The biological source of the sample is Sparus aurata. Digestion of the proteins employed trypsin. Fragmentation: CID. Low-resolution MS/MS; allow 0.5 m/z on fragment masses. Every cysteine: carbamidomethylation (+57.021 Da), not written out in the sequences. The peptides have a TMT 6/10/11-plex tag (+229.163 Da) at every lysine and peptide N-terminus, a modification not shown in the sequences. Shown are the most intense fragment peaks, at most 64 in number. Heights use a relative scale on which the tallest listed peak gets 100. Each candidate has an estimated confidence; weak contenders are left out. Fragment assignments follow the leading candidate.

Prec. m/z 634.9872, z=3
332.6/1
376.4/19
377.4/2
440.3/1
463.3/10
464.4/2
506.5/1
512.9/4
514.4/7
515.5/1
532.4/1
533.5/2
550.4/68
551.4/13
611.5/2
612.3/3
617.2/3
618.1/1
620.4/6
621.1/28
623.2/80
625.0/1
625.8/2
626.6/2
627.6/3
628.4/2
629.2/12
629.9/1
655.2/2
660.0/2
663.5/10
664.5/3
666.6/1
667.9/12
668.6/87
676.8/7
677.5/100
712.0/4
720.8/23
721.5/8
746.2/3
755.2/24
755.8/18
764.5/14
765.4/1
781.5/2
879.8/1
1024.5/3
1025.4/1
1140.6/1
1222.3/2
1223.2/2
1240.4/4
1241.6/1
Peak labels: 376.4 -> y1 +K, 463.3 -> y2 +S, 550.4 -> y3 +S, 663.5 -> y4 +I, 764.5 -> y5 +T, 755.8 -> y11++, 620.4 -> b8++, 676.8 -> b9++ +I, 720.8 -> b10++ +S, 611.5 -> b8-H2O++, 667.9 -> b9-H2O++, 377.4 -> y1 13C, 464.4 -> y2 13C, 551.4 -> y3 13C, 664.5 -> y4 13C, 765.4 -> y5 13C
Plausible peptides: {"YICDNQDTISSK with an M+1 precursor": "85%", "RFACDICSNSSK": "10%"}
Another sequence also explains some of the peaks.
Modified residues: only the fixed ones; Elemental formula: C75[13C]8H134N18[15N]2O28S; Calculated mass: 1900.9606 Da; Explained intensity: 34%; Neutral mass: 1901.940 Da (M+1 peak); Order not fixed by the main ion series: I2-D7